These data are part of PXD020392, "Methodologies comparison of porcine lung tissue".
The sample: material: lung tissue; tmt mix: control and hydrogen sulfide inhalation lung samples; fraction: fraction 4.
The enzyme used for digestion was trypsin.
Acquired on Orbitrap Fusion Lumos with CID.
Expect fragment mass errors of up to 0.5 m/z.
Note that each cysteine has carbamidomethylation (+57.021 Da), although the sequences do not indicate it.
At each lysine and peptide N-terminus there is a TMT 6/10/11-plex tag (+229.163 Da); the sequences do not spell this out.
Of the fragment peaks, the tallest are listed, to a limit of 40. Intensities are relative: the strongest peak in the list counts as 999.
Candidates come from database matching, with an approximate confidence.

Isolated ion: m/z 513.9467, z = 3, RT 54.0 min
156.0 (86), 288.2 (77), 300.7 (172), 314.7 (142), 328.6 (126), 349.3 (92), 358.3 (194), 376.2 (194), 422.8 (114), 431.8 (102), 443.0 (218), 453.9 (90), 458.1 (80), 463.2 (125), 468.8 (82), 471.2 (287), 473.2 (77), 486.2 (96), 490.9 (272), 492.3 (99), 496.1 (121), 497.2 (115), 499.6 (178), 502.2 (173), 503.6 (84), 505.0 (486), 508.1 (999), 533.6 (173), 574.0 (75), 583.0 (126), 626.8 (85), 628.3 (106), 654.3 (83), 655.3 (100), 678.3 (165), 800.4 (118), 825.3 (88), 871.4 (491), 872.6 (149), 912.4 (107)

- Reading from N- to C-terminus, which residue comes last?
  Arginine [R].

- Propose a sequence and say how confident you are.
  NFHSFYQVLR
Reliability: 95%

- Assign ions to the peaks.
  508.1 is precursor-H2O³⁺ | 358.3 is b4²⁺ | 678.3 is y5 | 314.7 is b3²⁺ | 463.2 is a2 | 422.8 is b5-H2O²⁺ | 912.4 is y7 | 628.3 is b3 | 431.8 is b5²⁺ | 825.3 is y6 | 626.8 is b8²⁺ | 473.2 is b2-H2O | 288.2 is y2

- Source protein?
  Myosin IG (MYO1G, A0A8D1DLZ4), residues 112 to 121.

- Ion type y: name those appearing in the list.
  y2, y5, y6 and y7.